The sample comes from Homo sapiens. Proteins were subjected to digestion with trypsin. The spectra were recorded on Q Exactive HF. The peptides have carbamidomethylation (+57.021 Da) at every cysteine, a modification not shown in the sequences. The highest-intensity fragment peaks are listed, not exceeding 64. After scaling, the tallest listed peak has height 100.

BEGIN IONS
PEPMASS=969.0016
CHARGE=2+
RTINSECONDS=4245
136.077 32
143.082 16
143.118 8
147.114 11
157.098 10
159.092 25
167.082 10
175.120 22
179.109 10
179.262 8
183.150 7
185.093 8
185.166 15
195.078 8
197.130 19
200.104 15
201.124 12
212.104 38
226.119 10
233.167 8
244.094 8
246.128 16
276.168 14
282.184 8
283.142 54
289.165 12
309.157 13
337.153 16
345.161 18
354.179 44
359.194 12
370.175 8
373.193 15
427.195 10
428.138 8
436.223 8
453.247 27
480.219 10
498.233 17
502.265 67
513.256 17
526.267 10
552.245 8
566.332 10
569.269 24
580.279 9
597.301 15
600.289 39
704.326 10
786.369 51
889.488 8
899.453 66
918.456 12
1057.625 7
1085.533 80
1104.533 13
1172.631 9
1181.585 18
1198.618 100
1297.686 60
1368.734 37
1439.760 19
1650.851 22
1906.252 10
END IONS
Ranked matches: {"(+43.01)-VGSPNAAVLWLWSSHNR": "75%"}
Neutral mass: 1935.989 Da
Fragment annotation: 143.082 b1; 157.098 SP-CO internal; 159.092 W immonium; 167.082 SP-H2O internal; 175.120 y1; 185.093 SP internal; 200.104 b2; 212.104 PN internal; 283.142 PNA internal; 289.165 y2; 354.179 PNAA internal; 370.175 SPNA internal; 453.247 PNAAV internal; 480.219 b5-H2O; 498.233 b5; 513.256 y4; 552.245 b6-NH3; 566.332 PNAAVL internal; 569.269 b6; 600.289 y5; 786.369 y6; 899.453 y7; 1085.533 y8; 1181.585 y9-NH3; 1198.618 y9; 1297.686 y10; 1368.734 y11; 1439.760 y12; 1650.851 y14